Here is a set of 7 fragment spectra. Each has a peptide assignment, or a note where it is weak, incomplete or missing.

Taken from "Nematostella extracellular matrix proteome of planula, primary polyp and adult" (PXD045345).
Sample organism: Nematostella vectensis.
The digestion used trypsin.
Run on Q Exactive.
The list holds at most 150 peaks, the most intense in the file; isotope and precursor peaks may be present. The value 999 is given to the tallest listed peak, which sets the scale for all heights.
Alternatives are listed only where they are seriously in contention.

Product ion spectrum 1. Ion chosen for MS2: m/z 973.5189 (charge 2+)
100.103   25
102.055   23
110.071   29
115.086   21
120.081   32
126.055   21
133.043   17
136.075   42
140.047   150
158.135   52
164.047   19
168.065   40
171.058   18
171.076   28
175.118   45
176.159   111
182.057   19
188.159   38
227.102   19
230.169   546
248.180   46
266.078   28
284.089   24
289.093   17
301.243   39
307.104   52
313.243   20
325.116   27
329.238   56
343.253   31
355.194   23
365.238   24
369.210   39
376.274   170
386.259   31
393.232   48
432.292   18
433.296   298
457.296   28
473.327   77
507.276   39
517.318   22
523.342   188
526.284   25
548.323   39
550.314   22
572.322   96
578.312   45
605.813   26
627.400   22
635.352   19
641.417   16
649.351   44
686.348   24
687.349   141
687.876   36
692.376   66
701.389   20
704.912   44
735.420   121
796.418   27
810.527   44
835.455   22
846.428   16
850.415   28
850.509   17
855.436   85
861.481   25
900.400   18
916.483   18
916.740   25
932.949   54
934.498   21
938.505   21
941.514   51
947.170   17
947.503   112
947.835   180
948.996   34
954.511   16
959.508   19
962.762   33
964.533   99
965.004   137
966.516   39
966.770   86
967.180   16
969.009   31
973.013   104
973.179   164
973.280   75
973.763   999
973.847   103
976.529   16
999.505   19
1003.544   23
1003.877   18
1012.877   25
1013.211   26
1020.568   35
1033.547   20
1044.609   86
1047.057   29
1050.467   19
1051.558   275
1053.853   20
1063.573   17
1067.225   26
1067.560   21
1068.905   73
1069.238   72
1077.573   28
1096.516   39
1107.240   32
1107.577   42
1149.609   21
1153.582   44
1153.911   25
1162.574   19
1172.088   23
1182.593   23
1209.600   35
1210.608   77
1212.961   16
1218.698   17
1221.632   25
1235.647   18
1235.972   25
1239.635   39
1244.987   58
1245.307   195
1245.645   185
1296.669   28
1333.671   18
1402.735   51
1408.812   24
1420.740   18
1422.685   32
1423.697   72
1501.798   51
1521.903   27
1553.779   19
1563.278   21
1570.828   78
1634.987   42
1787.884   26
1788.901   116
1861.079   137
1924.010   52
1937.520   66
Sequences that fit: {"(+229.16)-YNAAFEGNIPDFK(+229.16) via the M+2 peak": "90%"}
Modified residues: a TMT 6/10/11-plex tag on the N-terminus and a TMT 6/10/11-plex tag on K13
Monoisotopic mass: 1943.0195 Da
Share of listed intensity explained: 17%
Identified fragments:
230.17 whole tag
523.34 y2
376.27 y1
735.42 y4
1210.61 b9 iso1
393.23 b1
578.31 b3
649.35 b4
136.08 imm Y
507.28 b2
1096.52 b8
1209.60 b9
120.08 imm F
796.42 b5
365.24 a1
102.06 imm E
550.31 a3
1420.74 y11-NH3

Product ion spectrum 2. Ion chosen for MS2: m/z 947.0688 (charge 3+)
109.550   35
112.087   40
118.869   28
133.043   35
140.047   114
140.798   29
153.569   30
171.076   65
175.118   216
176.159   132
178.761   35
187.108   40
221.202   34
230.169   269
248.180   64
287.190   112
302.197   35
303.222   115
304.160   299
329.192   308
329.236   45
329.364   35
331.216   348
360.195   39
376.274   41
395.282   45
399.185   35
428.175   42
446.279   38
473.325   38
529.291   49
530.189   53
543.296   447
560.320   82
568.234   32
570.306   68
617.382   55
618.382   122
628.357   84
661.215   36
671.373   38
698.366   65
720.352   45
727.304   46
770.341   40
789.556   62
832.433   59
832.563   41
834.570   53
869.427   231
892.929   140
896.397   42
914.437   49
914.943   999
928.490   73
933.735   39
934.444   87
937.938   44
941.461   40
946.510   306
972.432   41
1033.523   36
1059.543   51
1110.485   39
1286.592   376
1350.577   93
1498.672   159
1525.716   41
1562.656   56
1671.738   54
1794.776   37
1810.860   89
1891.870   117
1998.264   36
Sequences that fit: {"(+229.16)-GTTAC(+57.02)VDVN(+0.98)EC(+57.02)QTGQAMC(+57.02)HENAR": "30%", "(+229.16)-GTTAC(+57.02)VDVNEC(+57.02)QTGQAMC(+57.02)HENAR via the M+1 peak": "20%", "(+229.16)-GTTAC(+57.02)VDVNEC(+57.02)QTGQ(+0.98)AMC(+57.02)HENAR": "10%", "(+229.16)-GTTAC(+57.02)VDVNEC(+57.02)Q(+0.98)TGQAMC(+57.02)HENAR": "10%"}
Either deamidation, or the instrument picked a heavier isotope.
Identified fragments (best match):
230.17 whole tag
175.12 y1
287.19 b1
934.44 b7
560.32 b4
720.35 b5
112.09 imm R-NH3
360.20 y3
1033.52 b8
133.04 imm C(cam)

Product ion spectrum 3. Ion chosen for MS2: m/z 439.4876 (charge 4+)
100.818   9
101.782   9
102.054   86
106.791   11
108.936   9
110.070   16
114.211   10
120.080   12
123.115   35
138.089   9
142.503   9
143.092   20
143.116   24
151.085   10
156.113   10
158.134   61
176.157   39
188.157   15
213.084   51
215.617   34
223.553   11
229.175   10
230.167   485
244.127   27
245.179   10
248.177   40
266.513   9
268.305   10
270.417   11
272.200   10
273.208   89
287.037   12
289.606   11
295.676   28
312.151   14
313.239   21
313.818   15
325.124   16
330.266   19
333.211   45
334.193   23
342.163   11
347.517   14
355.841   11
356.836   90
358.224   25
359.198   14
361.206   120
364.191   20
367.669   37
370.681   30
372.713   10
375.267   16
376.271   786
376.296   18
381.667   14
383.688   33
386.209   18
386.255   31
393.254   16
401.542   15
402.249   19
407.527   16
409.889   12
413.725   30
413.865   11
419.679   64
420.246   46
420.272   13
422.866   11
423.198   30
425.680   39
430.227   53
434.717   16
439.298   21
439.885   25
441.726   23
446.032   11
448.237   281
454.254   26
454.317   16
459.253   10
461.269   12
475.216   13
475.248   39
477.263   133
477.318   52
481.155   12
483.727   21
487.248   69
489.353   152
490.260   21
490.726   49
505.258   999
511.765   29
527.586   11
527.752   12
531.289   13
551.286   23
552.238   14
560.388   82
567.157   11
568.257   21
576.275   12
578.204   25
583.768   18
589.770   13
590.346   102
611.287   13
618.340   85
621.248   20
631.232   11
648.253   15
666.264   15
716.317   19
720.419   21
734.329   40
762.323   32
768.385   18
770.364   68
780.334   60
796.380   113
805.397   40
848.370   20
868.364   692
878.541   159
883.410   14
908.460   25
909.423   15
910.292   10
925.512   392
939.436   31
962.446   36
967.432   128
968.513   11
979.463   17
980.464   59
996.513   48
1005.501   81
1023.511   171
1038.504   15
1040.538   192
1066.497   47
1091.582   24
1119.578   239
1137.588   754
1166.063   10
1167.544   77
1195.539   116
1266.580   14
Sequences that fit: {"(+229.16)-MSGIPDVVEALK(+229.16) with a calcium ion in place of two protons (+37.947 Da); the site is not settled": "90%"}
Identified fragments:
505.26 b3
376.27 y1
1137.59 y8
868.36 b6
230.17 whole tag
448.24 b2
1119.58 y8-H2O
1040.54 y7
1023.51 y7-NH3
489.35 y2
477.26 a3
967.43 b7
361.21 b1
1195.54 b9
590.35 a4
102.05 imm E
618.34 b4
560.39 y3
1167.54 a9
487.25 b3-H2O
430.23 b2-H2O
1066.50 b8
420.25 a2
333.21 a1
939.44 a7
511.77 y7-H2O²⁺
578.20 int PD(+37.95)VVE
1038.50 a8
1266.58 b10
481.16 int D(+37.95)VVE
245.18 y2²⁺

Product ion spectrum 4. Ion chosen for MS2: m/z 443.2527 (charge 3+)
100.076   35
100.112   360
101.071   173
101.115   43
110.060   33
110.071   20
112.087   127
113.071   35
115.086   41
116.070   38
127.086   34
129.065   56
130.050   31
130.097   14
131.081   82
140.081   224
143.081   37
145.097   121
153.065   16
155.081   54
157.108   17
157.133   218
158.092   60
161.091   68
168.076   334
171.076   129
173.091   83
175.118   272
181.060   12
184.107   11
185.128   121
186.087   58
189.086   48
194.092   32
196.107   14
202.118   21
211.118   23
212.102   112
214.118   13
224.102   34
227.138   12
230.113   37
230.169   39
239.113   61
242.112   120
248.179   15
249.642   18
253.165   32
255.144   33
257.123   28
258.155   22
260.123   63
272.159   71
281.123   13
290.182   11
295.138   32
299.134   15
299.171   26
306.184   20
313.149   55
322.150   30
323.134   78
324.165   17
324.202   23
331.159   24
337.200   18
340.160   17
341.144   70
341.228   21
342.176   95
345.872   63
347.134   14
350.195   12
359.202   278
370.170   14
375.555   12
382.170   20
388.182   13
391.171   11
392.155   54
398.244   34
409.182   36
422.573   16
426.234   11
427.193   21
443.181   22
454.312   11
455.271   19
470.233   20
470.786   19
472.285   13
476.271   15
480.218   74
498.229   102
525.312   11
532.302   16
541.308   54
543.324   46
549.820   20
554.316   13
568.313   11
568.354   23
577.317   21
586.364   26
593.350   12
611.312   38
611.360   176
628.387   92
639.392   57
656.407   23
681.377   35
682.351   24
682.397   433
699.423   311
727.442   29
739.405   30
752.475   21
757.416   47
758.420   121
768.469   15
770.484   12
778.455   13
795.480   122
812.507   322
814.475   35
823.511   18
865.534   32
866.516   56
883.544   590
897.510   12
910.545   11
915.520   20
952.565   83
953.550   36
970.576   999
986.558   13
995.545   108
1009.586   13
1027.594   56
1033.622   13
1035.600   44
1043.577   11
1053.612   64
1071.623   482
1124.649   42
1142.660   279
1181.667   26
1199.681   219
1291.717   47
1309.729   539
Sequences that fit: {"QGATSAIALRPSR": "99%"}
Modified residues: none
Monoisotopic mass: 1326.7368 Da
Share of listed intensity explained: 68%
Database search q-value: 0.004
Identified fragments:
970.58 y9
883.54 y8
1071.62 y10
682.40 y6-NH3
168.08 b2-H2O
812.51 y7
699.42 y6
1142.66 y11
359.20 y3
175.12 y1
1199.68 y12
157.13 int AI-CO
611.36 y5-NH3
101.07 a1
171.08 int TS-H2O
112.09 imm R-NH3
795.48 y7-NH3
145.10 int AT-CO
185.13 int AI
242.11 int ATS-H2O
212.10 int GAT-H2O
498.23 b6-H2O
342.18 y3-NH3
628.39 y5
952.57 y9-H2O
173.09 int AT
272.16 int SAI
341.14 b4-NH3
161.09 int TS-CO
1053.61 y10-H2O
260.12 int ATS
239.11 b3-H2O
158.09 a2
186.09 b2
866.52 y8-NH3
129.07 int GA
155.08 int AT-H2O
189.09 int TS
1124.65 y11-H2O
611.31 b7-H2O
230.11 int GAT
953.55 y9-NH3
398.24 y7-NH3²⁺
865.53 y8-H2O
257.12 b3
1181.67 y12-H2O
682.35 b8-H2O
331.16 int ATSA
258.16 y4²⁺
577.32 b12²⁺
341.23 int ALR
427.19 b5-H2O
306.18 y5-NH3²⁺
249.64 y4-NH3²⁺
340.16 b4-H2O
157.11 y1-H2O
476.27 b10-H2O²⁺
568.31 b12-H2O²⁺
454.31 int IALR

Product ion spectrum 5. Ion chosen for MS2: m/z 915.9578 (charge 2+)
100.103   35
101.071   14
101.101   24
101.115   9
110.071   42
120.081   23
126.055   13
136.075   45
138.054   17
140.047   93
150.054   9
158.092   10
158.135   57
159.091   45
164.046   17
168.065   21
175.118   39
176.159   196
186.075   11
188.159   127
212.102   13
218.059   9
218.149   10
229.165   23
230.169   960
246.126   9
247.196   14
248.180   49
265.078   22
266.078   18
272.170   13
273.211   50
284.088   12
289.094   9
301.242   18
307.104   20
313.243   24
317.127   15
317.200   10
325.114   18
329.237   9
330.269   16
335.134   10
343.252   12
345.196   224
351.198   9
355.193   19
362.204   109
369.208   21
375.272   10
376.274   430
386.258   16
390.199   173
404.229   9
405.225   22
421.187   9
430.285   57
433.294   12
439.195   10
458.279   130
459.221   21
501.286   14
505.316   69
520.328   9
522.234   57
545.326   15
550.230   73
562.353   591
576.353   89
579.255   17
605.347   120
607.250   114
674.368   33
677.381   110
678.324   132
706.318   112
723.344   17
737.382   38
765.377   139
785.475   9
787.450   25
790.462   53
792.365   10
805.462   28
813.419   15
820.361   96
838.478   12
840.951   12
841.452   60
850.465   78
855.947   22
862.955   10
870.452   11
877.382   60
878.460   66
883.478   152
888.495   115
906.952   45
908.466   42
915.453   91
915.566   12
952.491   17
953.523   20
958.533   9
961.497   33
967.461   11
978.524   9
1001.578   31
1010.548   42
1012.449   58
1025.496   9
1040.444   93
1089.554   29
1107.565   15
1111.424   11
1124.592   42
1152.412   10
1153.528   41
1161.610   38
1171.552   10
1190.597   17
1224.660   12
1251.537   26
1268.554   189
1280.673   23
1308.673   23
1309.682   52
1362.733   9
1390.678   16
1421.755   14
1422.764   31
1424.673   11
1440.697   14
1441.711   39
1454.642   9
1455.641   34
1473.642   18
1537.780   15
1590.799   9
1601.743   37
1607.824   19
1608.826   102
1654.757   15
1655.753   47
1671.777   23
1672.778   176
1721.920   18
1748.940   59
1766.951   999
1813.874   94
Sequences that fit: {"(+229.16)-C(+57.02)C(+57.02)GVNGYLDWK(+229.16) via the M+1 peak": "99%"}
Modified residues: a TMT 6/10/11-plex tag on the N-terminus, carbamidomethylation on C1, carbamidomethylation on C2 and a TMT 6/10/11-plex tag on K11
Monoisotopic mass: 1828.9006 Da
Share of listed intensity explained: 44%
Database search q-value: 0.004
Identified fragments:
230.17 whole tag
562.35 y2
376.27 y1
1268.55 b9
390.20 b1
678.32 a4
607.25 b3
706.32 b4
677.38 y3
362.20 a1
820.36 b5
1040.44 b7
915.45 parent²⁺
550.23 b2
877.38 b6
1012.45 a7
522.23 a2
790.46 y4
136.08 imm Y
159.09 imm W
1124.59 y7
1010.55 y6
1153.53 b8
1441.71 y10 iso1
1455.64 b10 iso1
1251.54 b9-NH3
1280.67 y9
953.52 y5
579.26 a3
1107.57 y7-NH3
545.33 y2-NH3
317.13 int C(+57.02)GV
1440.70 y10
792.37 a5
335.13 int NGY
1454.64 b10

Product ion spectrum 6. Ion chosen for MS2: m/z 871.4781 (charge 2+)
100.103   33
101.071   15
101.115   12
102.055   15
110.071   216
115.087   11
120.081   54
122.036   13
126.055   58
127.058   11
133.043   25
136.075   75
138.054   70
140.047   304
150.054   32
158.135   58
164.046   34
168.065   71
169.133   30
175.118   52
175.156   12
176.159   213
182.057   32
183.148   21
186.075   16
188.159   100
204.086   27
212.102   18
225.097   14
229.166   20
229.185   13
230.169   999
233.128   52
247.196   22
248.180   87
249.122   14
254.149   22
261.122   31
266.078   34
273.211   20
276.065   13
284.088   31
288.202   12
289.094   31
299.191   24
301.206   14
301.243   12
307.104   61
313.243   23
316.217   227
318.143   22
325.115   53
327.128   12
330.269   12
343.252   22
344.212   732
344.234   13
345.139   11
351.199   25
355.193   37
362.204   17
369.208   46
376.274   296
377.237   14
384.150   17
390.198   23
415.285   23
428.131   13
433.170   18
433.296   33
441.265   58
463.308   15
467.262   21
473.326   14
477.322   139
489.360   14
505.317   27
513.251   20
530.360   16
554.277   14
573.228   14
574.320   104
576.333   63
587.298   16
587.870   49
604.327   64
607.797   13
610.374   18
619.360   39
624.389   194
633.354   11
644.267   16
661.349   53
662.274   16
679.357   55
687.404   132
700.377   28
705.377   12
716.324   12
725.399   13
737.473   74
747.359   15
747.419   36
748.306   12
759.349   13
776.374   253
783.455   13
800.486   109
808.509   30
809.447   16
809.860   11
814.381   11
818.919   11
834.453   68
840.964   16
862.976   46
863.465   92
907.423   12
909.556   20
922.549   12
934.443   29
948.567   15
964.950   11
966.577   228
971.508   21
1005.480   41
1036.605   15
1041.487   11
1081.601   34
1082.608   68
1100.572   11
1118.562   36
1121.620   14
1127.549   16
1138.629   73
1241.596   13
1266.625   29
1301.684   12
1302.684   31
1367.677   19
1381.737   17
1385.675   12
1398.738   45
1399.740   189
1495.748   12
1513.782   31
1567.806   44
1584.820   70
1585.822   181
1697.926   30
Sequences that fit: {"(+229.16)-NPYGN(+0.98)GTAIFTK(+229.16)": "99%"}
Modified residues: a TMT 6/10/11-plex tag on the N-terminus, deamidation on N5 and a TMT 6/10/11-plex tag on K12
Monoisotopic mass: 1740.9452 Da
Share of listed intensity explained: 47%
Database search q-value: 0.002
Identified fragments:
230.17 whole tag
344.21 b1
376.27 y1
776.37 b5
966.58 y7
316.22 a1
624.39 y3
477.32 y2
136.08 imm Y
737.47 y4
1138.63 y9
604.33 b3
576.33 a3
441.27 b2
120.08 imm F
661.35 b4
1398.74 y11
1005.48 b8
1118.56 b9
1081.60 y8
808.51 y5
934.44 b7
318.14 int PYG
909.56 y6
433.17 int PYGN(+0.98)
362.20 int IFT
587.30 b3-NH3
948.57 y7-H2O
759.35 b5-NH3
1301.68 y10
633.35 a4
345.14 int N(+0.98)GTA

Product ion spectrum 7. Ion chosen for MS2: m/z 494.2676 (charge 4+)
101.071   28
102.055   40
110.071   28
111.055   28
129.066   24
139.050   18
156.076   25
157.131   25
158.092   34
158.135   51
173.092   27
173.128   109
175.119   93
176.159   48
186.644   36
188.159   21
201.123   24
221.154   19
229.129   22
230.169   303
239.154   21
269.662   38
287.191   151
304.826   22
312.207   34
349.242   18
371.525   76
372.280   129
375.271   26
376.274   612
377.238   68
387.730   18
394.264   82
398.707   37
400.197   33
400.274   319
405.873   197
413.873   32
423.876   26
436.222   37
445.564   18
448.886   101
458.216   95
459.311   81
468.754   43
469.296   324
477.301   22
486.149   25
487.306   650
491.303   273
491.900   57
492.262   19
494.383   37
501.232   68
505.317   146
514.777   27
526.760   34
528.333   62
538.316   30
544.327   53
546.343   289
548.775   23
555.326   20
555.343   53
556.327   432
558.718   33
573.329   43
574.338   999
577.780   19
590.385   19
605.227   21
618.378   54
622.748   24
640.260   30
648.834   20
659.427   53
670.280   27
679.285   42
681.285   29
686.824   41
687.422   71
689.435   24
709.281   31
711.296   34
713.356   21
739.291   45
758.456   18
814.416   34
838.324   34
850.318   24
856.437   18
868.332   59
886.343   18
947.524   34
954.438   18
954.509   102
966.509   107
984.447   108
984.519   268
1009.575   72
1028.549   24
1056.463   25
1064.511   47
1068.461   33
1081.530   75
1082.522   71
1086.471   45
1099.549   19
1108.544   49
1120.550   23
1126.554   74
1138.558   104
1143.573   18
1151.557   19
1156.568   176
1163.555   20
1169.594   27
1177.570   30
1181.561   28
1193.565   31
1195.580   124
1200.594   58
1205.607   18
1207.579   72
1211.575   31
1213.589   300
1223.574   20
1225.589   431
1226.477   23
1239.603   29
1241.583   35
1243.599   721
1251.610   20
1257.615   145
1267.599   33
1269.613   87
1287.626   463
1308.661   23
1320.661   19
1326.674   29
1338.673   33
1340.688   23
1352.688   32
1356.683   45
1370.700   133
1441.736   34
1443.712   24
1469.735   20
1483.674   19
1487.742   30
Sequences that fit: {"(+229.16)-GLSSISGDITSLAEK(+229.16) with a calcium ion in place of two protons (+37.947 Da) (unlocalised)": "90%"}
Identified fragments:
574.34 b4
487.31 b3
376.27 y1
1287.63 y10
556.33 b4-H2O
469.30 b3-H2O
400.27 b2
230.17 whole tag
546.34 a4
287.19 b1
505.32 y2
372.28 a2
173.13 int LS-CO
984.45 b8
1269.61 y10-H2O
459.31 a3
1126.55 y8-NH3
687.42 b5
1200.59 y9
659.43 a5
102.06 imm E
1441.74 a13
1267.60 b11-H2O
1487.74 y12
201.12 int LS
689.44 y4
1469.74 b13
1143.57 y8
758.46 y5-H2O